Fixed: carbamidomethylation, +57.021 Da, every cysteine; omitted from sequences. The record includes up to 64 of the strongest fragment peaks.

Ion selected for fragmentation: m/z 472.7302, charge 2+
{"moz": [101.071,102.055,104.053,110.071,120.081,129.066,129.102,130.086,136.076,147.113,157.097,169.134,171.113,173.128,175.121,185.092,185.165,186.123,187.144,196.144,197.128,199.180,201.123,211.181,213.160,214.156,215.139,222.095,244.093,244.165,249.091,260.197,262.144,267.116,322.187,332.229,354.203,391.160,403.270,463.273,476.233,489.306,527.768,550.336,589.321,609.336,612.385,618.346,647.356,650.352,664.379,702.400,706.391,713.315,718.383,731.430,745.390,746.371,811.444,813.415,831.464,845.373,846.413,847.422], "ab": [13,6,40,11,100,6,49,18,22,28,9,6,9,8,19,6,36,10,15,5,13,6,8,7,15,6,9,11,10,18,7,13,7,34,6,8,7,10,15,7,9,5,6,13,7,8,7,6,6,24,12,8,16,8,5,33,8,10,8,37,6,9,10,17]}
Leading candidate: MYNEFLK
How sure: 95%
Molecular formula: C44H65N9O12S; Mass error: -1.6 ppm; Explained intensity: 42%; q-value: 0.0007; Order not fixed by the main ion series: N3-F5
Explained peaks:
imm. E: 102.06
imm. M: 104.05
imm. F: 120.08
y1-H2O: 129.10
y1-NH3: 130.09
imm. Y: 136.08
y1: 147.11
y2: 260.20
a2: 267.12
int(NEF): 391.16
y5: 650.35
y6: 813.42
Likely also present: M[Oxidation]TIDQFNFAGKK, 3+, precursor 472.57. Ions: b2 249.09, y3 332.23, y5 550.34, y6 664.38, y7 811.44

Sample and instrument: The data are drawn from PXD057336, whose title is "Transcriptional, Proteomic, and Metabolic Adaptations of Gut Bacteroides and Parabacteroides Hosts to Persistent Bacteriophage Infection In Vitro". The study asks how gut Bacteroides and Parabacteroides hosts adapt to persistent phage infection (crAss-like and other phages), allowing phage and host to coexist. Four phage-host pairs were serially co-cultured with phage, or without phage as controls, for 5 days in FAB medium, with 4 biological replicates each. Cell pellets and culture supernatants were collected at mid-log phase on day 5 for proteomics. Digestion of the proteins employed trypsin. The peptide ions were fragmented by HCD; the mass spectrometer was Orbitrap Exploris 480.